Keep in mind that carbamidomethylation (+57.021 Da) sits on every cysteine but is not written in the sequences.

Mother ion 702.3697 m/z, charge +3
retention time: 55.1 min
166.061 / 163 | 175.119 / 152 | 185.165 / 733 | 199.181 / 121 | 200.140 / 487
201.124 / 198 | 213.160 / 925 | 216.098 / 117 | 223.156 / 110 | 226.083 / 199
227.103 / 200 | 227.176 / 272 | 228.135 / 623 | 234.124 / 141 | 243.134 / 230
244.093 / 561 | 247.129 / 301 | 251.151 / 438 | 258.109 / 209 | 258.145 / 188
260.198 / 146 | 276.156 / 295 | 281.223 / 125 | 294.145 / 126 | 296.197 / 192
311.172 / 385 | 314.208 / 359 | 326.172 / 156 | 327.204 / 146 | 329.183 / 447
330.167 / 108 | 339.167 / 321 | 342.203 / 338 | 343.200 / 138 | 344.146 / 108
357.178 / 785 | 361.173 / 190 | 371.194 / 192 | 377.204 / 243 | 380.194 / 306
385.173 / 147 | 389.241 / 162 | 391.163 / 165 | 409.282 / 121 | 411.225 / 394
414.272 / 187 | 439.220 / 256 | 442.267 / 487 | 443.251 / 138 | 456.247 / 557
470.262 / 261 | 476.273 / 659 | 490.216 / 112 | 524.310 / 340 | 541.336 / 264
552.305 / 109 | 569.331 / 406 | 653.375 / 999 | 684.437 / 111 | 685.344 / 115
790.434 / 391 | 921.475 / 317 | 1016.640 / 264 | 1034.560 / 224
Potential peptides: {"LHEVGEYTCPHGRPIIVK": 0.60, "something unlisted": 0.40}
Fragment matches: 223.156 a2, 251.151 b2, 380.194 b3, 921.475 b16-H2O^2+, 1016.640 y9

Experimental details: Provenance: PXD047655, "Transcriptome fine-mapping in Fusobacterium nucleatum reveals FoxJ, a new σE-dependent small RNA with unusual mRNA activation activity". This one is from Fusobacterium nucleatum subsp. nucleatum ATCC 23726. Sample details: strain: ATCC 23726; material: cells; genome: NZ_CP028109.1. Protease for the digest: trypsin. Spectra from Orbitrap Fusion, fragmentation method HCD.